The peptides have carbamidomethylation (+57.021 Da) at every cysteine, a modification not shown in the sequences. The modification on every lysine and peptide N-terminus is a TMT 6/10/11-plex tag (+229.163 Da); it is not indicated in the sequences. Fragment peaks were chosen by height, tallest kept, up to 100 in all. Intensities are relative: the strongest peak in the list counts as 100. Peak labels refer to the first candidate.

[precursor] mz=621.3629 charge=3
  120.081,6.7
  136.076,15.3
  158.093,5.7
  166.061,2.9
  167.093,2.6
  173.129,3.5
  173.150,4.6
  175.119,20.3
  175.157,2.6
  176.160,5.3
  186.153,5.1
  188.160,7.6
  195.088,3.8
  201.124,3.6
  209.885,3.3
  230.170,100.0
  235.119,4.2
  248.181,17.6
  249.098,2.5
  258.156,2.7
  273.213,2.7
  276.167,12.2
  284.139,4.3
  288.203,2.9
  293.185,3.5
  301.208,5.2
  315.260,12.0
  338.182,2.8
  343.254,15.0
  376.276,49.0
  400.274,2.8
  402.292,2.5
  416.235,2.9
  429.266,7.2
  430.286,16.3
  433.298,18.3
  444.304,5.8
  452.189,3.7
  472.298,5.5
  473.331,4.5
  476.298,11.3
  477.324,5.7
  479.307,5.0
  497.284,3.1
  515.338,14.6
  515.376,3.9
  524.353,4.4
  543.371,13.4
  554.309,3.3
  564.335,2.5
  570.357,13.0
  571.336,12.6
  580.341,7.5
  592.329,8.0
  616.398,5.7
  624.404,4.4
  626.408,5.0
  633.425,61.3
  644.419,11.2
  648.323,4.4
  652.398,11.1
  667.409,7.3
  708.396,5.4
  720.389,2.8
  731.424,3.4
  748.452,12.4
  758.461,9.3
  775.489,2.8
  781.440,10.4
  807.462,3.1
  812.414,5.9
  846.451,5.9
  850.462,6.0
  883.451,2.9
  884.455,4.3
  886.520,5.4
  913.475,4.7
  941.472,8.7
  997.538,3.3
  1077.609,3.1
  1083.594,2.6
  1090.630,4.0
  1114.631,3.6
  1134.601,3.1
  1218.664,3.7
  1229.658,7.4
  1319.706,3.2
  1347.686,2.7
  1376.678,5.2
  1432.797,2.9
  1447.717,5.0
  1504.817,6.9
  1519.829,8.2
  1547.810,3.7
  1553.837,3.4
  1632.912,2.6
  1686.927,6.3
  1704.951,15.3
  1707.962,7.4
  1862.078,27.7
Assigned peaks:
mz,ion
230.170,whole tag
633.425,y3
376.276,y1
1862.078,parent
430.286,b2
343.254,b1
543.371,b3
748.452,y4
315.260,a1
644.419,b4
758.461,b5
1519.829,y11
1229.658,b9
846.451,y5-NH3
616.398,y3-NH3
708.396,y10-NH3++
886.520,b6
626.408,b4-H2O
515.376,a3
1218.664,y8
1114.631,b8
731.424,y4-NH3
1319.706,y9
1432.797,y10
402.292,a2
Peptide call: LSLTNQLDDTRK
Conf.: near certain, 99%
Chemical formula: C74[13C]8H142N20[15N]2O26; Monoisotopic mass: 1861.0675 Da; Bonds covered: 9 of 11; Residues whose order the peaks leave open: L7-D8, T10-R11

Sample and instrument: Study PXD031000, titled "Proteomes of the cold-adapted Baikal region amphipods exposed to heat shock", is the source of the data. Experimental condition: organism: Eulimnogammarus verrucosus; material: whole body; mixed conditions: heat shock (24.6 °C, 24 h), control 6 °C before and after exposition, pooled reference. Digestion: trypsin. The instrument used was Q Exactive. Note that fragments of known charge are reported as if singly charged.